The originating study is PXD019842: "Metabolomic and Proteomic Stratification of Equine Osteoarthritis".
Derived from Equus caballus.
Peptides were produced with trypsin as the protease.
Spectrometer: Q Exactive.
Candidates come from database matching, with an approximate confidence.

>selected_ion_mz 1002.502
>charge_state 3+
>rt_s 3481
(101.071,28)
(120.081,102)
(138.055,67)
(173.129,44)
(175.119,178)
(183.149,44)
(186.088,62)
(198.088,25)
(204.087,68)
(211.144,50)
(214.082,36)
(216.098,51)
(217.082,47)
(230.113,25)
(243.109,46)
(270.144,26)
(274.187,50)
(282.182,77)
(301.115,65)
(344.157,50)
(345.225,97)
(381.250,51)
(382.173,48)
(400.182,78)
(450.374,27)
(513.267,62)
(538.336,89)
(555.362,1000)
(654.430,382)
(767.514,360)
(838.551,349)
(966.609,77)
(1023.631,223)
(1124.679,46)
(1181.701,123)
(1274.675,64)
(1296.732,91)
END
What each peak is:
mz,ion
175.119,y1
274.187,y2
345.225,y3
555.362,y5
654.430,y6
767.514,y7
838.551,y8
966.609,y9
1023.631,y10
1124.679,y11
1181.701,y12
1296.732,y13
538.336,y5-17
270.144,b3-18
513.267,b6-18
173.129,a2
183.149,int. PI-28
186.088,int. GQ
198.088,int. NT-18
211.144,int. PI
216.098,int. NT
217.082,int. SE
230.113,int. TQ
243.109,int. QN
282.182,int. PIA
344.157,int. TQN
381.250,int. AIVP
101.071,imm(Q)
120.081,imm(F)
Proposed peptide: LSSGSVSETQNFEQNTDGTGQAIVPIAVR (confidence 0.90)
PTMs: none
Formula: C126H205N37O48
Calculated monoisotopic mass: 3004.4738 Da
Share of listed intensity explained: 90%
From protein: C4a anaphylatoxin (LOC100059239, A0A9L0R7H5)
Position in protein: 409-437
Observed mass: 3004.484 Da
Residues whose order the peaks leave open: L1-T16, P25-I26